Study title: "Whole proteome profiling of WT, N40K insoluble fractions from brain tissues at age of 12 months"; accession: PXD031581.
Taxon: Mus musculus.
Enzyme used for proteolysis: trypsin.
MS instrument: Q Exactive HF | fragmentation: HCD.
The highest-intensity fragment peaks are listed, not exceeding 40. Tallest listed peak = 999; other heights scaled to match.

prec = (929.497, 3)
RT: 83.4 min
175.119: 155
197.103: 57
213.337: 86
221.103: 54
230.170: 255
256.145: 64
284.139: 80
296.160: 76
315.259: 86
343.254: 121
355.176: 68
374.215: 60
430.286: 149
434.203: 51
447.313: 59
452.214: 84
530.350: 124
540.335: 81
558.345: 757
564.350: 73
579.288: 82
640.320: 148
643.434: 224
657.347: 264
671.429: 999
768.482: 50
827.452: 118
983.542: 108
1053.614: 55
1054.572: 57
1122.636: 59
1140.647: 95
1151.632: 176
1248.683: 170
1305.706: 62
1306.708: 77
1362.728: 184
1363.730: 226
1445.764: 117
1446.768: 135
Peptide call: [+229.1629]-LSQLPPTSSHM[+15.9949]GGPPAGVGLPWAQR
Match confidence: almost certain, 99%
Matched intensity: 91% | Bond coverage: 17 of 24 | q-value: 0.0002 | Taxon: Mus musculus | Precursor neutral mass: 2785.469 Da
Fragment annotation:
mz,ion
175.119,y1
230.170,intact tag
256.145,int PW-CO
284.139,int PW
296.160,int PPT
315.259,a1
343.254,b1
355.176,int PWA
374.215,y3
430.286,b2
530.350,a3
540.335,b3-H2O
558.345,b3
640.320,y5-NH3
643.434,a4
657.347,y5
671.429,b4
768.482,b5
827.452,y7
983.542,y9
1053.614,b8
1054.572,y10
1122.636,b9-H2O
1140.647,b9
1151.632,y11
1248.683,y12
1305.706,y13
1306.708,y13+i
1362.728,y14
1363.730,y14+i
1445.764,y15-CH4SO
1446.768,y15-CH4SO+i